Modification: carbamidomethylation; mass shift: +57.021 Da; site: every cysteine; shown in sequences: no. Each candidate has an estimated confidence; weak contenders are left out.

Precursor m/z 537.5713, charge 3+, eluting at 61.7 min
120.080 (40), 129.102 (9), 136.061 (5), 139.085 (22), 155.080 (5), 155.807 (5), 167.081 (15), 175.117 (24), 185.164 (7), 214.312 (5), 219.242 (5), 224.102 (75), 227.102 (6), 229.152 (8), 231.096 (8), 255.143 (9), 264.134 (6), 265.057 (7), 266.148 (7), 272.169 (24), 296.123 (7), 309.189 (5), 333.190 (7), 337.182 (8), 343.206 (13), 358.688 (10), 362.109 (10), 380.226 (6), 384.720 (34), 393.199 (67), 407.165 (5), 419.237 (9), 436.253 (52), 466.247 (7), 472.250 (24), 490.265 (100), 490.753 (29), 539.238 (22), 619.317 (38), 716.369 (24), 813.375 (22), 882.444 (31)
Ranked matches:
- S[Phospho]PGLVPPS[Phospho]PEFAPR (high, 99%)
Mods: phosphorylation on S1 and phosphorylation on S8
Formula: C67H105N17O25P2
Calculated monoisotopic mass: 1609.6943 Da
Mass error: -1.4 ppm
Backbone bonds with an ion: 7 of 13
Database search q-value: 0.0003
Fragment annotation:
120.080 40 imm F
129.102 9 unassigned
136.061 5 unassigned
139.085 22 unassigned
155.080 5 internal-PG
155.807 5 unassigned
167.081 15 b2-H3PO4
175.117 24 y1
185.164 7 unassigned
214.312 5 unassigned
219.242 5 unassigned
224.102 75 b3-H3PO4
227.102 6 internal-PE
229.152 8 unassigned
231.096 8 unassigned
255.143 9 y2-NH3
264.134 6 unassigned
265.057 7 b2
266.148 7 unassigned
272.169 24 y2
296.123 7 unassigned
309.189 5 unassigned
333.190 7 unassigned
337.182 8 b4-H3PO4
343.206 13 y3
358.688 10 y6++
362.109 10 internal-PPS[Phospho]
380.226 6 unassigned
384.720 34 unassigned
393.199 67 y7-H3PO4++
407.165 5 unassigned
419.237 9 unassigned
436.253 52 b5-H3PO4
466.247 7 unassigned
472.250 24 unassigned
490.265 100 unassigned
490.753 29 unassigned
539.238 22 y9++
619.317 38 y5
716.369 24 y6
813.375 22 unassigned
882.444 31 y8-H3PO4

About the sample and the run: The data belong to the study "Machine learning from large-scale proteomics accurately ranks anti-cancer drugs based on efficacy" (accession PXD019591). The sample is from Homo sapiens. Sample details: material: cancer cell line. Digestion protease: trypsin. Mass spectrometer used: Q Exactive Plus.